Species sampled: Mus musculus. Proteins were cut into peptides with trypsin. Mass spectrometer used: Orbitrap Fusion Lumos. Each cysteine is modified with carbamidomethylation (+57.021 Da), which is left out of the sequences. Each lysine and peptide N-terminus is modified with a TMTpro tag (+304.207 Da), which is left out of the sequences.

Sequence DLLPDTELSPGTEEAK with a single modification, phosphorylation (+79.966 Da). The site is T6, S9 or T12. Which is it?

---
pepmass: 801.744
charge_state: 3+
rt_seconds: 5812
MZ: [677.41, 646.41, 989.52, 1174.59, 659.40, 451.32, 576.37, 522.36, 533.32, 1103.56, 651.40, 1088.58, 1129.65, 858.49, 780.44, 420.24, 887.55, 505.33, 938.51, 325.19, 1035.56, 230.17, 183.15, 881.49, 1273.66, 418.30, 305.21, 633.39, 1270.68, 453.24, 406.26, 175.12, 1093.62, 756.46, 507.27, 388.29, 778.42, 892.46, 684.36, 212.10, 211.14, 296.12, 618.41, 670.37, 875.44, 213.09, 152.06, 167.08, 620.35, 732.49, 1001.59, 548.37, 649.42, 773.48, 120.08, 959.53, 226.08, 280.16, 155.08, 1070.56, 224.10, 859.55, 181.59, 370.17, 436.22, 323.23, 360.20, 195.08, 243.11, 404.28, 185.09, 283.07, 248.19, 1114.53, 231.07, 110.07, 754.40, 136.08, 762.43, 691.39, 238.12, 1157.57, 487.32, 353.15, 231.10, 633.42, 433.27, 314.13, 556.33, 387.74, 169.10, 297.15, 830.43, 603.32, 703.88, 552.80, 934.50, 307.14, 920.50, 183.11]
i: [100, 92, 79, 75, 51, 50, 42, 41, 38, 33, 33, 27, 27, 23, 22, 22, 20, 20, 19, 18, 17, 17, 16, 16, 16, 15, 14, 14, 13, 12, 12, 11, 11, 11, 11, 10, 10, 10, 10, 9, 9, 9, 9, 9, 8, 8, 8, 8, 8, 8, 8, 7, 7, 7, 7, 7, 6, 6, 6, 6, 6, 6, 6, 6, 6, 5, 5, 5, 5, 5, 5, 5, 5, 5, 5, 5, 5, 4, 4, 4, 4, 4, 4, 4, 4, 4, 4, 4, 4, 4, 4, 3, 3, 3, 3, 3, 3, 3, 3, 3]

The location is S9: DLLPDTELS[+79.9663]PGTEEAK. S9 accounts for b6 at 959.53 and b7 at 1088.58, which T6 cannot do. With the modification on S9 there is a fit to y5 at 881.49, y6 at 938.51 and y7 at 1035.56; with it on T12 there is not.

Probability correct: 99%
Fragment ions: 296.12 is int PDT-H2O, 305.21 is tag ion, 314.13 is int PDT, 420.24 is b1, 451.32 is y1, 505.33 is a2, 522.36 is y2, 533.32 is b2, 552.80 is y8-H3PO4(2+), 618.41 is a3, 633.39 is y3-H2O, 646.41 is b3, 651.40 is y3, 762.43 is y4-H2O, 780.44 is y4, 858.49 is b5, 881.49 is y5, 920.50 is y6-H2O, 938.51 is y6, 959.53 is b6, 1035.56 is y7, 1070.56 is b7-H2O, 1088.58 is b7, 1270.68 is b9-H3PO4